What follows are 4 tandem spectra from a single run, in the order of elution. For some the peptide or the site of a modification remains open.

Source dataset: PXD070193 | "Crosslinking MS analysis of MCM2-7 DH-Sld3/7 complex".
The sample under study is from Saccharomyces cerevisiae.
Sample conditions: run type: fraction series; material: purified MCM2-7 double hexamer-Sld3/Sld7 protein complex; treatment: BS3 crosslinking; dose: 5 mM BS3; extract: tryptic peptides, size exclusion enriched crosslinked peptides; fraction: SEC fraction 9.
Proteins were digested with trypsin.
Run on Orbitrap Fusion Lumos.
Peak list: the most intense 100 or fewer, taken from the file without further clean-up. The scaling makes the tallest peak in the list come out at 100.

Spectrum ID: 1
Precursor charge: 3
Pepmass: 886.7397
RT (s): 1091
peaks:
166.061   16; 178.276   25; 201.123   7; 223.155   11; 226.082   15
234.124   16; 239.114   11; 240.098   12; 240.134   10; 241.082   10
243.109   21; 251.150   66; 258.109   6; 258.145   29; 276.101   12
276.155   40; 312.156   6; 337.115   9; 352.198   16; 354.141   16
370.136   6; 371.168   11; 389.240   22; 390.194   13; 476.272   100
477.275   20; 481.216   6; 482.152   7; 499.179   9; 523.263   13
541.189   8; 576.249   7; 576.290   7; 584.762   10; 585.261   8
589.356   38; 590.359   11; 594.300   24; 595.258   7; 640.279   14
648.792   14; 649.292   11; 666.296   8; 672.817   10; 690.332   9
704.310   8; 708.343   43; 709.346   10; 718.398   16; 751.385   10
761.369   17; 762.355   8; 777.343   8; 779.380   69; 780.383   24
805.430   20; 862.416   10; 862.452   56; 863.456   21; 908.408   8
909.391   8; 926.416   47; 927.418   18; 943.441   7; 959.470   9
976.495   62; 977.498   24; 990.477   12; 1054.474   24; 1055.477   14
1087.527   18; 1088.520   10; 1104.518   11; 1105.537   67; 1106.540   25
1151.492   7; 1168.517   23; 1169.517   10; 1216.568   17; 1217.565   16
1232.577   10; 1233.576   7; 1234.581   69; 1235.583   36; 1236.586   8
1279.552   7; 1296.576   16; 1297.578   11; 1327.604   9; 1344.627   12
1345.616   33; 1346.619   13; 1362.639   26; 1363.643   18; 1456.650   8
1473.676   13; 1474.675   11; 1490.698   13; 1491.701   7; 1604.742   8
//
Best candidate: IHTGNANAM[Oxidation]QNQQEENGSEISIEK
How sure: 99%
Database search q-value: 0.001 | Protein: Minichromosome maintenance protein 5 (MCM5, P29496) | Taxon: Saccharomyces cerevisiae | Measured neutral mass: 2657.197 Da | Termini: one end was not made by the enzyme
Peak labels:
- y2, 276.16
- y3, 389.24
- y4, 476.27
- y5, 589.36
- y6, 718.40
- y7, 805.43
- y8, 862.45
- y9, 976.50
- y10, 1105.54
- y11, 1234.58
- y12, 1362.64
- y13, 1490.70
- y14, 1604.74
- b2, 251.15
- b3, 352.20
- b5, 523.26
- b6, 594.30
- b7, 708.34
- b8, 779.38
- b8++, 390.19
- b9, 926.42
- b10, 1054.47
- b11, 1168.52
- b11++, 584.76
- b12, 1296.58
- b12++, 648.79
- b14++, 777.34
- y2-H2O, 258.15
- y9-NH3, 959.47
- y10-H2O, 1087.53
- y11-H2O, 1216.57
- y12-H2O, 1344.63
- y12-NH3, 1345.62
- y12-H2O++, 672.82
- y13-NH3, 1473.68
- b6-H2O, 576.29
- b7-H2O, 690.33
- b8-H2O, 761.37
- b8-NH3, 762.36
- b9-CH4SO, 862.42
- b9-H2O, 908.41
- b9-NH3, 909.39
- b10-CH4SO, 990.48
- b11-CH4SO, 1104.52
- b11-NH3, 1151.49
- b11-NH3++, 576.25
- b12-CH4SO, 1232.58
- b12-NH3, 1279.55
- b12-NH3++, 640.28
- b13-NH3++, 704.31
- a2, 223.16
- a8, 751.39
- int IS, 201.12
- int HT, 239.11
- int QE-H2O, 240.10
- int QN, 243.11
- int QE, 258.11
- int M[Oxidation]Q, 276.10
- int QNQ, 371.17
- y4 M+1, 477.28
- b11++ M+1, 585.26
- y5 M+1, 590.36
- b12++ M+1, 649.29
- b7 M+1, 709.35
- b8 M+1, 780.38
- y8 M+1, 863.46
- b9 M+1, 927.42
- y9 M+1, 977.50
- b10 M+1, 1055.48
- y10 M+1, 1106.54
- b11 M+1, 1169.52
- y11-H2O M+1, 1217.57
- b12-CH4SO M+1, 1233.58
- y11 M+1, 1235.58
- y11 M+2, 1236.59
- b12 M+1, 1297.58
- y12-NH3 M+1, 1346.62
- y12 M+1, 1363.64
- y13-NH3 M+1, 1474.68
- y13 M+1, 1491.70

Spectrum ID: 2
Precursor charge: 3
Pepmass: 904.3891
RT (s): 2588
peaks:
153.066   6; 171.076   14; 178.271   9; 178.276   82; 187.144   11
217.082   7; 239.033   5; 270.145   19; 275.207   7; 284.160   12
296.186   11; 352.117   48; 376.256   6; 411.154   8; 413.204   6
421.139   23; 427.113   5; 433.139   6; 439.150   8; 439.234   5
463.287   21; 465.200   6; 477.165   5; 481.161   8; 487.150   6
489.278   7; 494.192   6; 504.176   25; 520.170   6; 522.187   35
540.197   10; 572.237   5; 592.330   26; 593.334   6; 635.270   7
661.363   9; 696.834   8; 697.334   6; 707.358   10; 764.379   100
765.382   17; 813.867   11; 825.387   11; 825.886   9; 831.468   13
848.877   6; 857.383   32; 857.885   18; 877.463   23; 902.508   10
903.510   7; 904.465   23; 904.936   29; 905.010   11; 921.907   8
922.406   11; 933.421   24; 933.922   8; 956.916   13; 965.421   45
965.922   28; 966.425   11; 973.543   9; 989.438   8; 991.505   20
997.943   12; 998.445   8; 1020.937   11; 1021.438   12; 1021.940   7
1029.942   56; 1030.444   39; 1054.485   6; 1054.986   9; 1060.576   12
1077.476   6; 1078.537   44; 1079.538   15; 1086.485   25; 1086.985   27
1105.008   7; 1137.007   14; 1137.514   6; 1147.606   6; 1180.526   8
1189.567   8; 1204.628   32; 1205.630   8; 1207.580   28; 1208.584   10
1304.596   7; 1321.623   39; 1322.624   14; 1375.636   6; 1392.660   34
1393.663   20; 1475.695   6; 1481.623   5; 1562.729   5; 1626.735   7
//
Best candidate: SC[Trioxidation]LSTIESESSM[Oxidation]ANESNIGDESTKK
How sure: 90%
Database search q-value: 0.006 | Protein: Minichromosome maintenance protein 5 (MCM5, P29496) | Taxon: Saccharomyces cerevisiae | Measured neutral mass: 2710.145 Da
Peak labels:
- y2, 275.21
- y3, 376.26
- y4, 463.29
- y5, 592.33
- y6, 707.36
- y7, 764.38
- y8, 877.46
- y8++, 439.23
- y9, 991.51
- y10, 1078.54
- y11, 1207.58
- y12, 1321.62
- y13, 1392.66
- y13++, 696.83
- y15, 1626.74
- y15++, 813.87
- y16++, 857.38
- y17++, 921.91
- y18++, 965.42
- y19++, 1029.94
- y20++, 1086.49
- y21++, 1137.01
- y22++, 1180.53
- b2, 239.03
- b3, 352.12
- b4, 439.15
- b5, 540.20
- y11-H2O, 1189.57
- y12-NH3, 1304.60
- y13-NH3, 1375.64
- y14-CH4SO, 1475.70
- y15-CH4SO, 1562.73
- y16-CH4SO++, 825.39
- y16-NH3++, 848.88
- y18-CH4SO++, 933.42
- y18-NH3++, 956.92
- y19-CH4SO++, 997.94
- y19-H2O++, 1020.94
- y20-CH4SO++, 1054.49
- y20-H2O++, 1077.48
- y21-CH4SO++, 1105.01
- b4-H2O, 421.14
- b5-H2O, 522.19
- b6-H2O, 635.27
- a4, 411.15
- int ES, 217.08
- y5 M+1, 593.33
- y13++ M+1, 697.33
- y7 M+1, 765.38
- y16-CH4SO++ M+1, 825.89
- y16++ M+1, 857.89
- y17++ M+1, 922.41
- y18-CH4SO++ M+1, 933.92
- y18++ M+1, 965.92
- y18++ M+2, 966.43
- y19-CH4SO++ M+1, 998.45
- y19-H2O++ M+1, 1021.44
- y19-H2O++ M+2, 1021.94
- y19++ M+1, 1030.44
- y20-CH4SO++ M+1, 1054.99
- y10 M+1, 1079.54
- y20++ M+1, 1086.99
- y21++ M+1, 1137.51
- y11 M+1, 1208.58
- y12 M+1, 1322.62
- y13 M+1, 1393.66

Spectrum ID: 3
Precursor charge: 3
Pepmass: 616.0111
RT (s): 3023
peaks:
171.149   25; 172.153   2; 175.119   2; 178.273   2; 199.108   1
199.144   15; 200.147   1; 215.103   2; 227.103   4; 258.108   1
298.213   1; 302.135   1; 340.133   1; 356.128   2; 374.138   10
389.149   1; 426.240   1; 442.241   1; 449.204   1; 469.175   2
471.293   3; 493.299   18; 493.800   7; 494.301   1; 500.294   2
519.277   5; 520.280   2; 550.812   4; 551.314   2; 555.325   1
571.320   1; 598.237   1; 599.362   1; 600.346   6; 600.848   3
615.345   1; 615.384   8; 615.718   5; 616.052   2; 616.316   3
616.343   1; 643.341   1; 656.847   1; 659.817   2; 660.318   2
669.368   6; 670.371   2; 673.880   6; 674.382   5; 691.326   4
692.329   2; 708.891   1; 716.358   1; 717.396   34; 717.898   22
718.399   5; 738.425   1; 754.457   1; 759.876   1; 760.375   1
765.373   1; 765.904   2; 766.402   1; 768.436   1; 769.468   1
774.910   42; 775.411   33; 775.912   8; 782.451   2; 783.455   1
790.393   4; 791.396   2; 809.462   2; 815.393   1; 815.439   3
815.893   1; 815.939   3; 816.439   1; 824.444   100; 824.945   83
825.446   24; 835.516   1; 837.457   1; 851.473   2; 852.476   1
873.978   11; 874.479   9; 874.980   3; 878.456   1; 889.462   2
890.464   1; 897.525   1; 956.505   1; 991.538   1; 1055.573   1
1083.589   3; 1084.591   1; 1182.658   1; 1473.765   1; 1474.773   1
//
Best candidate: VVVDSFVDAQK[Acetyl]VSVRR
How sure: 85%
Lower-ranked matches: another sequence or form (confidence 15%)
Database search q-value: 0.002 | Protein: DNA replication licensing factor MCM2 (MCM2, P29469) | Taxon: Saccharomyces cerevisiae | Measured neutral mass: 1845.011 Da
Peak labels:
- y1, 175.12
- y8++, 493.30
- y9++, 550.81
- y10++, 600.35
- y11++, 673.88
- y12++, 717.40
- y13++, 774.91
- y14++, 824.44
- y15++, 873.98
- b2, 199.14
- b3, 298.21
- y4-NH3, 500.29
- y5-NH3, 599.36
- y6-NH3, 769.47
- y7-NH3, 897.53
- y9-NH3, 1083.59
- y10-NH3, 1182.66
- y13-H2O++, 765.90
- y14-H2O++, 815.44
- b12-NH3++, 656.85
- a2, 171.15
- int VD, 215.10
- int VDS, 302.14
- int VDSF, 449.20
- a2 M+1, 172.15
- b2 M+1, 200.15
- y8++ M+1, 493.80
- y8++ M+2, 494.30
- y9++ M+1, 551.31
- y10++ M+1, 600.85
- y11++ M+1, 674.38
- y12++ M+1, 717.90
- y12++ M+2, 718.40
- y13-H2O++ M+1, 766.40
- y13++ M+1, 775.41
- y13++ M+2, 775.91
- y14-H2O++ M+1, 815.94
- y14-H2O++ M+2, 816.44
- y14++ M+1, 824.95
- y14++ M+2, 825.45
- y15++ M+1, 874.48
- y15++ M+2, 874.98
- y9-NH3 M+1, 1084.59

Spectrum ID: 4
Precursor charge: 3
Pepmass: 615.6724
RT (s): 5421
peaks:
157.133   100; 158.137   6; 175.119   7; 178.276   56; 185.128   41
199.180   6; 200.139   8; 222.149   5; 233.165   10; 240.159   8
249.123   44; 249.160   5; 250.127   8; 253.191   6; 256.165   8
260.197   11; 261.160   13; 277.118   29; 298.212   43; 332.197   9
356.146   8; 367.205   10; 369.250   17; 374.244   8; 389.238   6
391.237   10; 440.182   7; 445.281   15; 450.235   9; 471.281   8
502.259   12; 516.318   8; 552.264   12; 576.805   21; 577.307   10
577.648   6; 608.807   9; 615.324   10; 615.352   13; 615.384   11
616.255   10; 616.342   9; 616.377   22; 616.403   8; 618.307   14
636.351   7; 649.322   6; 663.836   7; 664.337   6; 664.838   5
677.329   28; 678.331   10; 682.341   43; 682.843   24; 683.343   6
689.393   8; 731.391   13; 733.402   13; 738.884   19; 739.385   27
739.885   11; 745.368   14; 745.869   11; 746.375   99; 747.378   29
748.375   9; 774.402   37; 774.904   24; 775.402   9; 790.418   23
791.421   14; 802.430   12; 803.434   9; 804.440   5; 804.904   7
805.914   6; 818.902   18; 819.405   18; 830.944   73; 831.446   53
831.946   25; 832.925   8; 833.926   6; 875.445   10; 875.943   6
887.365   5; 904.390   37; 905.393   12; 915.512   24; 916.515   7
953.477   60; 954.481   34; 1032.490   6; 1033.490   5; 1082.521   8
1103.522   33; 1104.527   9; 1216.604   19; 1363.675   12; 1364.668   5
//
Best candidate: AILALFLAKC[Carbamidomethyl]P[Oxidation]E[Dehydrated]EMLK
How sure: 35%
Lower-ranked matches: AILALFLAKC[Carbamidomethyl]PE[Dehydrated]EM[Oxidation]LK (confidence 25%); AILALFLAKC[Carbamidomethyl]PEE[Dehydrated]M[Oxidation]LK (confidence 25%)
Same sequence; the site is what is uncertain.
Protein: DNA replication licensing factor MCM2 (MCM2, P29469) | Taxon: Saccharomyces cerevisiae | Measured neutral mass: 1843.995 Da
Peak labels, taking the likeliest candidate:
- y2, 260.20
- y3, 391.24
- y7, 904.39
- y8, 1032.49
- y9, 1103.52
- y9++, 552.26
- y10, 1216.60
- y10++, 608.81
- y11, 1363.68
- y11++, 682.34
- y12++, 738.88
- y13++, 774.40
- y14++, 830.94
- b2, 185.13
- b3, 298.21
- b4, 369.25
- y7-NH3, 887.37
- a2, 157.13
- int ALF, 332.20
- int LFL, 374.24
- int LALF, 445.28
- a2 M+1, 158.14
- y11++ M+1, 682.84
- y11++ M+2, 683.34
- y12++ M+1, 739.39
- y12++ M+2, 739.89
- y13++ M+1, 774.90
- y13++ M+2, 775.40
- y14++ M+1, 831.45
- y14++ M+2, 831.95
- y7 M+1, 905.39
- y8 M+1, 1033.49
- y9 M+1, 1104.53
- y11 M+1, 1364.67